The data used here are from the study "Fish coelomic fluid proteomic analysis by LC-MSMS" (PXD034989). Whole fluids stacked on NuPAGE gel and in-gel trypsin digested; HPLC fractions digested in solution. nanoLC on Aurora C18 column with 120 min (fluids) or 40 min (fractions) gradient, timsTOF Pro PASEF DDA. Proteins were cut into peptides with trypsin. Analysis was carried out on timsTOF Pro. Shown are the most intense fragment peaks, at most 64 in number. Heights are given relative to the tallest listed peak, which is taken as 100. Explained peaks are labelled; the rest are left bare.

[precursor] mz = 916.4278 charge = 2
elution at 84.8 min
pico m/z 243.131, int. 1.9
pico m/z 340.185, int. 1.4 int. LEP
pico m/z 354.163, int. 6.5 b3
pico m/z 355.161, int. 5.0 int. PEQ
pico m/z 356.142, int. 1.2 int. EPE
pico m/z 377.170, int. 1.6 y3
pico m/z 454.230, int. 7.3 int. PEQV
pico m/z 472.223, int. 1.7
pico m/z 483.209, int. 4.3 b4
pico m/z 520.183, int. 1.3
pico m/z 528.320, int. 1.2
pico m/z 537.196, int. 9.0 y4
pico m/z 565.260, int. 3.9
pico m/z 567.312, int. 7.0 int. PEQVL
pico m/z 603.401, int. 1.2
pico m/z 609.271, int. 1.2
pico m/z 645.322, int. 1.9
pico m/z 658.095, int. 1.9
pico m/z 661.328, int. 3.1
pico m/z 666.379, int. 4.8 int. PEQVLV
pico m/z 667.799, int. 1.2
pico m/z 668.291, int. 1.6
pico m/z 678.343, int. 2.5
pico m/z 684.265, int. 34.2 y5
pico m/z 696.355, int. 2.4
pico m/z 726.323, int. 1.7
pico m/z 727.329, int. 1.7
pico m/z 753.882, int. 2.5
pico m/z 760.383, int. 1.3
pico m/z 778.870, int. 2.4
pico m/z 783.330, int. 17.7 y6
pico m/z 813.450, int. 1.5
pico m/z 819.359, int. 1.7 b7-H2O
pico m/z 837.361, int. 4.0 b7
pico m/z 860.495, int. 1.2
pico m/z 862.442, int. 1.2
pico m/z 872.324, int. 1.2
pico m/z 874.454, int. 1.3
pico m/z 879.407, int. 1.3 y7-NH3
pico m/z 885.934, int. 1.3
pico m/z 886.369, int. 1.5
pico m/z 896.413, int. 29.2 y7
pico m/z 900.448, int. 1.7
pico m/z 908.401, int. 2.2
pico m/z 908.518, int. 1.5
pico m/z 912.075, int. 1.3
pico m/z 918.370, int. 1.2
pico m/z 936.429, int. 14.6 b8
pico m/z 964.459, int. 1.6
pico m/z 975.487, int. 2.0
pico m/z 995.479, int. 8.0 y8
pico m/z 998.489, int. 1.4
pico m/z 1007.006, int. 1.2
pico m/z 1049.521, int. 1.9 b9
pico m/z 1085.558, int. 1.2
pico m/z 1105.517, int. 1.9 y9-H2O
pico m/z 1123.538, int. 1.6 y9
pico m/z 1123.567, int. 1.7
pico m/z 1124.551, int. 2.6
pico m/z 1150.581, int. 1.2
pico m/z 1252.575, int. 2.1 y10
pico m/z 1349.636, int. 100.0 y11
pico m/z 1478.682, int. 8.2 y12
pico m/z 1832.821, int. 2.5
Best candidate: (pyro)-QELEPEQVLVFC(cam)DDK [0.99]
Explained intensity: 80% | Bond coverage: 10 of 14 | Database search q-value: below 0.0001 | Observed mass: 1830.841 Da